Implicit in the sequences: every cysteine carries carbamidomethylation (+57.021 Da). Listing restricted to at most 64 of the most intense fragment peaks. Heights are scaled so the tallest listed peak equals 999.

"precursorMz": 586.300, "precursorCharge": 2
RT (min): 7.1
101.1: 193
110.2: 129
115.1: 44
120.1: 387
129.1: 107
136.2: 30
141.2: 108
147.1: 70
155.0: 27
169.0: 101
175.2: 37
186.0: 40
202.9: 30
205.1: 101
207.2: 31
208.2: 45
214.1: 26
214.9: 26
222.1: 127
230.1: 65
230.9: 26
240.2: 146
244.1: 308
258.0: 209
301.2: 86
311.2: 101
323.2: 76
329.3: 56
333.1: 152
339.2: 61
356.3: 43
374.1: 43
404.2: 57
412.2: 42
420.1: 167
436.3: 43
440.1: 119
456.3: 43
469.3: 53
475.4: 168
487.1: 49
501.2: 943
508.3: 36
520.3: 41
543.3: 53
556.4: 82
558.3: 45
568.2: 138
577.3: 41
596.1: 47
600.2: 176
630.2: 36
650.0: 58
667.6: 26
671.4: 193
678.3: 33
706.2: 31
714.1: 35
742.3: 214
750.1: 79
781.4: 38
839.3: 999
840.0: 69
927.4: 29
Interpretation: FGQPAAVPCPK (almost certain, 99%)
Modified residues: only the fixed ones; Bonds covered: 7 of 10; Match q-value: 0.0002; Measured neutral mass: 1170.585 Da; Stretches of unproven order: F1-G2, V7-P8
Fragment ions: 129.1 (y1-H2O), 147.1 (y1), 205.1 (b2), 244.1 (y2), 333.1 (b3), 404.2 (y3), 412.2 (b4-H2O), 420.1 (y8^2+), 501.2 (y4 or b5), 577.3 (precursor-H2O^2+), 600.2 (y5), 671.4 (y6 or b7), 742.3 (y7), 839.3 (y8)

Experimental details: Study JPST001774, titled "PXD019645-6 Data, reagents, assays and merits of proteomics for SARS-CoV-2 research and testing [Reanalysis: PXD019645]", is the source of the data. Peptides were generated by digestion with trypsin. Run on Orbitrap Fusion Lumos. Fragment m/z values are accurate only to about 0.5.